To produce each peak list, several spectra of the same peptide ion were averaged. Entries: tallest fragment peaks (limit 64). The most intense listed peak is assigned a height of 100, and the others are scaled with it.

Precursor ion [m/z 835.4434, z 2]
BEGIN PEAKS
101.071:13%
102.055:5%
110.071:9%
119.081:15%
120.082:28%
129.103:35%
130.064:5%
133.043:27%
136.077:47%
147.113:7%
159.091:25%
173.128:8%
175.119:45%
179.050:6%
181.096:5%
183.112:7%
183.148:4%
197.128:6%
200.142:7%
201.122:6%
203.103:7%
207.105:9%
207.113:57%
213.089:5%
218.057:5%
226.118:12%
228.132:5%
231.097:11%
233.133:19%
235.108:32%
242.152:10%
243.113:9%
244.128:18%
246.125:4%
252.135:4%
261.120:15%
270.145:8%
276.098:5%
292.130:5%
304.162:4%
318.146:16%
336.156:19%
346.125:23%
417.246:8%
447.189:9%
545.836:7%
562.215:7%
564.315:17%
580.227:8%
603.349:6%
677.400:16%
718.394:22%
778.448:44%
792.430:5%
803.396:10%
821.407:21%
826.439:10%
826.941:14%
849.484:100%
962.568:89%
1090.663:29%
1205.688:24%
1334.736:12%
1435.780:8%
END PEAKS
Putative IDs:
1) SFTEDKLATLFLER (confidence 99%)
Modified residues: none | Molecular formula: C76H120N18O24 | Monoisotopic mass: 1668.8723 Da | Intensity explained: 68% | Bond coverage: 12 of 13 | Species: Homo sapiens
Annotation: 849.484 y(7) | 962.568 y(8) | 207.113 a(2) | 175.119 y(1) | 778.448 y(6) | 235.108 b(2) | 1090.663 y(9) | 120.082 F immonium | 1205.688 y(10) | 346.125 int TED | 718.394 y(12)^2+ | 821.407 b(7) | 336.156 b(3) | 244.128 int DK | 564.315 y(4) | 677.400 y(5) | 318.146 b(3)-18 | 826.941 precursor-18^2+ isotope | 1334.736 y(11) | 231.097 int TE | 826.439 precursor-18^2+ | 803.396 b(7)-18 | 447.189 b(4)-18 | 417.246 y(3) | 1435.780 y(12) | 580.227 b(5) | 562.215 b(5)-18 | 545.836 y(9)^2+ | 203.103 int TE-28 | 603.349 y(10)^2+ | 102.055 E immonium | 213.089 int TE-18 | 304.162 y(2)

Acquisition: The sample under study is from Homo sapiens. Which fragmentation method? HCD.